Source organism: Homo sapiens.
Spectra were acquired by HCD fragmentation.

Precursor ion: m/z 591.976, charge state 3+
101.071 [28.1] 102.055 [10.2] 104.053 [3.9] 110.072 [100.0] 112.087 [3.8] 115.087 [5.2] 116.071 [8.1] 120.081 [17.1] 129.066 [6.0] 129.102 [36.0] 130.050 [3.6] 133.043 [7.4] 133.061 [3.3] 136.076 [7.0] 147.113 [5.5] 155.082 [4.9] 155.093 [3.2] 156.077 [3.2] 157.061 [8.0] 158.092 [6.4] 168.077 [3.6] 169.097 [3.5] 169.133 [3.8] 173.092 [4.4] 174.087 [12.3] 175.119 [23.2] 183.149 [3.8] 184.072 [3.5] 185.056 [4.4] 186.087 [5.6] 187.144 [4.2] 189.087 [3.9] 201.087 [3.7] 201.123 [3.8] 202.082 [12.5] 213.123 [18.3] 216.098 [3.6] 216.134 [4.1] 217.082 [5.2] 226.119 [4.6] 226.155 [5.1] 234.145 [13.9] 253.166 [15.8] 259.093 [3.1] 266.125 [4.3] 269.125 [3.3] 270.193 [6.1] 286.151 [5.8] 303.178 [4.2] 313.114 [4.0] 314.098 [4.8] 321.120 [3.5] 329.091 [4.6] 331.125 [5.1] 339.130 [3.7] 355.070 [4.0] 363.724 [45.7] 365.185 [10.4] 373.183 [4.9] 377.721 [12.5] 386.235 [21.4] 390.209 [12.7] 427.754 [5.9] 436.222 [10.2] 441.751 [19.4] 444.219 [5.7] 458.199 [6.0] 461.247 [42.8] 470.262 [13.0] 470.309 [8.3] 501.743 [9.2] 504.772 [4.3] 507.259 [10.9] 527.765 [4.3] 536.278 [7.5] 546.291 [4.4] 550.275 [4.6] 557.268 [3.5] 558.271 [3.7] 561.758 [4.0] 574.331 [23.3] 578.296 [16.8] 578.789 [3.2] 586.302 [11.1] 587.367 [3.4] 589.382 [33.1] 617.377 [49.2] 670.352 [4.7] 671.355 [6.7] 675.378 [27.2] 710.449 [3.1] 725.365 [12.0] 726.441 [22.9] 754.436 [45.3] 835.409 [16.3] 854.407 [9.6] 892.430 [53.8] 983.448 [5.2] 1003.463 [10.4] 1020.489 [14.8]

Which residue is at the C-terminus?
R, arginine.

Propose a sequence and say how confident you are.
LRLSFHQGC(cam)TIASQR (99%)

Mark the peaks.
101.071,Q immonium
110.072,H immonium
112.087,R-17 immonium
120.081,F immonium
133.043,C(cam) immonium
158.092,y_1-17
175.119,y_1
186.087,int. QG
201.123,int. LS
216.098,int. SQ
253.166,b_2-17
266.125,int. HQ
270.193,b_2
286.151,y_2-17
303.178,y_2
373.183,y_3-17
377.721,b_6(2+)
390.209,y_3
441.751,b_7(2+)
444.219,y_4-17
461.247,y_4
470.262,b_8(2+)
470.309,b_4
501.743,y_9-18(2+)
550.275,b_9(2+)
574.331,y_5
586.302,precursor-17(3+)
589.382,a_5
617.377,b_5
675.378,y_6
726.441,a_6
754.436,b_6
835.409,y_7
892.430,y_8
1003.463,y_9-17
1020.489,y_9

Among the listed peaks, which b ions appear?
b2, b4, b5, b6, b7, b8 and b9.

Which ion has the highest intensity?
m/z 110.072 is labelled H immonium, which refers to the immonium ion of histidine.

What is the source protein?
CD70 antigen (CD70, P32970), residues 143 to 157.